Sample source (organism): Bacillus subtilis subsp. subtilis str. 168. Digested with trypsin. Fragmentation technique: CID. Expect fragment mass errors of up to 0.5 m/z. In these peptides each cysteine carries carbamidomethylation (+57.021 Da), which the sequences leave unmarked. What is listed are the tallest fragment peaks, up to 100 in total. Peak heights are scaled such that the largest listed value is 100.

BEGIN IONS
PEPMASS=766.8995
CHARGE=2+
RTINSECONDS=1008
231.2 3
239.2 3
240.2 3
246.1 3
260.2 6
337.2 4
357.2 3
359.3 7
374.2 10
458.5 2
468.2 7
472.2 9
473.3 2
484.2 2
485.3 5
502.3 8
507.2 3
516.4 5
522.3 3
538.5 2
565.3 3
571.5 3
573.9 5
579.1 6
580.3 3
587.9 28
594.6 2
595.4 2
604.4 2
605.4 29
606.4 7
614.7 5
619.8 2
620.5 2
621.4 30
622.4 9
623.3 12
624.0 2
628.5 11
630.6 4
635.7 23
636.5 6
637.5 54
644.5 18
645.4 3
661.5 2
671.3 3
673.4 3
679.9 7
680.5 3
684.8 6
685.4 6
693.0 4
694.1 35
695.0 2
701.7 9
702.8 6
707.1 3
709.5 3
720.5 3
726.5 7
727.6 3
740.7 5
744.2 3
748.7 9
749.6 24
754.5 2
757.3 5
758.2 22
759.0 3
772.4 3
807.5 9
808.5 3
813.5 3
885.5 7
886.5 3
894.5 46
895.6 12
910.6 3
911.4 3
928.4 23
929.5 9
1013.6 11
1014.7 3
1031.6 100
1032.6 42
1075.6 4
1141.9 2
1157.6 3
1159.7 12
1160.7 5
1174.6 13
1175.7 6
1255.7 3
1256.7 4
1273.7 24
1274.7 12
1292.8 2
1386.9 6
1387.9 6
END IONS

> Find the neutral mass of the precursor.
The m/z less the proton mass (1.00728), all multiplied by 2, is 1531.784 Da.

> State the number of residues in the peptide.
Residues: 13.

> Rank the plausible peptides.
MNQKHSSDFVVIK - almost certain, 99%

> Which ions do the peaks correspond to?
260.2 is y2, 359.3 is y3, 458.5 is y4, 605.4 is y5, 720.5 is y6, 807.5 is y7, 894.5 is y8, 1031.6 is y9, 1159.7 is y10, 644.5 is y11^2, 701.7 is y12^2, 246.1 is b2, 374.2 is b3, 502.3 is b4, 726.5 is b6, 813.5 is b7, 928.4 is b8, 1075.6 is b9, 1174.6 is b10, 587.9 is b10^2, 1273.7 is b11, 637.5 is b11^2, 694.1 is b12^2, 1013.6 is y9-H2O, 357.2 is b3-NH3, 484.2 is b4-H2O, 485.3 is b4-NH3, 621.4 is b5-H2O, 911.4 is b8-NH3, 1157.6 is b10-NH3, 1255.7 is b11-H2O, 1256.7 is b11-NH3, 758.2 is precursor-H2O^2, 606.4 is y5 13C, 727.6 is b6 13C, 808.5 is y7 13C, 895.6 is y8 13C, 929.5 is b8 13C, 1032.6 is y9 13C, 1160.7 is y10 13C, 1175.7 is b10 13C, 1274.7 is b11 13C

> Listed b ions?
b2, b3, b4, b6, b7, b8, b9, b10, b11 and b12.

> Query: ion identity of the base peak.
m/z 1031.6 is assigned as y9, that is, the last 9 residues (HSSDFVVIK), charge 1+.